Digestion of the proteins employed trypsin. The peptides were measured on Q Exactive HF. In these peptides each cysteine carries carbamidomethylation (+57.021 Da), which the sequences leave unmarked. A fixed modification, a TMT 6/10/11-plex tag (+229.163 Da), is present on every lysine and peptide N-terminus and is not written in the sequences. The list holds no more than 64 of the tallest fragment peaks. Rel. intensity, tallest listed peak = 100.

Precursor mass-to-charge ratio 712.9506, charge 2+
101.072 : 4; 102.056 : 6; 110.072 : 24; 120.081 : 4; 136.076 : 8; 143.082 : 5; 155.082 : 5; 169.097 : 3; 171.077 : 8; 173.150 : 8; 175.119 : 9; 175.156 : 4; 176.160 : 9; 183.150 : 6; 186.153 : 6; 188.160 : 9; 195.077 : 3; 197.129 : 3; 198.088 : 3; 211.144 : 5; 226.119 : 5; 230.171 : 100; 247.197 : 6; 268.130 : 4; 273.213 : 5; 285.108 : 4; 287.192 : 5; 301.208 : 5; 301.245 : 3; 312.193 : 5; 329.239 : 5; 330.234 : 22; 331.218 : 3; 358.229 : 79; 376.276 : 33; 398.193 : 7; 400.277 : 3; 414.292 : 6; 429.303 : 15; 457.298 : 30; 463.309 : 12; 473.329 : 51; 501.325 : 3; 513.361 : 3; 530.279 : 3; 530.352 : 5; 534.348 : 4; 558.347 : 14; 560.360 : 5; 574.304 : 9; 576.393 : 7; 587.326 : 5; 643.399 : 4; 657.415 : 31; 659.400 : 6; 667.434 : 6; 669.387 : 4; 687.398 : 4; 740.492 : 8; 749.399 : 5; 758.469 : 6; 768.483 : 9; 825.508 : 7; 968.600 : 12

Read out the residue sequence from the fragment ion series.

Precursor m/z = 712.9506, charge = 2+, neutral mass = 1423.887 Da.

y ladder, read from the C-terminal end, beginning with water plus a proton (19.018):
y1 376.276: +357.258 = K(+229.16)
y2 473.329: +97.053 = P
y3 560.360: +87.031 = S
y4 657.415: +97.055 = P
y5 758.469: +101.054 = T
y7 968.600: +210.131 = a gap (could be L/I + P, in either order)
From: last y ion; to: whole peptide (MH+); difference: 456.29 = a gap (could be A + R, or L/I + N, or Q + V, after taking off the terminal +229.16, in either order)

The b ladder begins at 1.007 (a proton) and is read from the N-terminus:
b1 358.229: +357.222 = Q with the terminal +229.16
b2 457.298: +99.069 = V
b4 667.434: +210.136 = a gap (could be L/I + P, in either order)
b5 768.483: +101.049 = T

Reading, N- to C-terminus: QV<210.136>TPSPK (unresolved stretches are given as masses).

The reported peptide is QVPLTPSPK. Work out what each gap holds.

210.136 = PL (calculated 210.137)
The whole peptide comes to 1423.880 Da, against 1423.887 measured.

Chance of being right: 99%
Peak identities: 376.276 = y1, 473.329 = y2, 560.360 = y3, 657.415 = y4, 758.469 = y5, 968.600 = y7, 358.229 = b1, 457.298 = b2, 667.434 = b4, 768.483 = b5, 330.234 = a1, 429.303 = a2, 740.492 = a5, 183.150 = internal PL-CO, 197.129 = internal VP, 211.144 = internal PL, 312.193 = internal PLT, 101.072 = imm Q, 230.171 = cleaved tag